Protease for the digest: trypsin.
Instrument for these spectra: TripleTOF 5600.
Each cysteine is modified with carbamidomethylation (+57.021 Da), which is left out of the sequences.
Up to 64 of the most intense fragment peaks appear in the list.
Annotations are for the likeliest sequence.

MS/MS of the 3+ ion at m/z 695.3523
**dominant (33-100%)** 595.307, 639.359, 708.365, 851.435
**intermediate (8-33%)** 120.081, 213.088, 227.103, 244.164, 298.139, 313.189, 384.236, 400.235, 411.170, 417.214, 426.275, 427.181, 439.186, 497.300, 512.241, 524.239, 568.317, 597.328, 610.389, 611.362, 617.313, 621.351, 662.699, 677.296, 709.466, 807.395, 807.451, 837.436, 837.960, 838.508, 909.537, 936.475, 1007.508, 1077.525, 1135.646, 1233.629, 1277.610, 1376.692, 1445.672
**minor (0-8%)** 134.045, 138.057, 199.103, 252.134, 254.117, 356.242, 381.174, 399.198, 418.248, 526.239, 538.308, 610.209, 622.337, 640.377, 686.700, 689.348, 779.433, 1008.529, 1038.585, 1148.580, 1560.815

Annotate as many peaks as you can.
- 244.164: y2 +PK
- 411.170: y3 +S(ph)
- 524.239: y4 +L
- 708.365: y6 +IA
- 807.451: y7 +V
- 936.475: y8 +E
- 1007.508: y9 +A
- 1233.629: y11 +PE
- 617.313: y11++
- 1445.672: y13 +PD
- 384.236: b3 +RNL
- 538.308: b5 +PG
- 639.359: b6 +T
- 851.435: b8 +PD
- 1077.525: b10 +PE
- 1148.580: b11 +A
- 1277.610: b12 +E
- 1376.692: b13 +V
- 1560.815: b15 +IA
- 837.436: b16++ +L
- 313.189: y3-H3PO4
- 426.275: y4-H3PO4
- 254.117: y4-NH3++
- 497.300: y5-H3PO4
- 610.389: y6-H3PO4
- 709.466: y7-H3PO4
- 838.508: y8-H3PO4
- 909.537: y9-H3PO4
- 1038.585: y10-H3PO4
- 1135.646: y11-H3PO4
- 568.317: y11-H3PO4++
- 621.351: b6-H2O
- 622.337: b6-NH3
- 417.214: b8-H2O++
- 356.242: a3
- 611.362: a6
- 662.699: p-H3PO4+++
- 689.348: p-H2O+++
- 213.088: internal PD
- 227.103: internal PE
- 298.139: internal PEA
- 427.181: internal PEAE

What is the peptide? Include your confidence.
RNLPGTPDPEAEVIALS(ph)PK (confidence 99%)

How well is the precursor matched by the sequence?
m/z calculated: 695.3523. Resulting error: 0.0 ppm.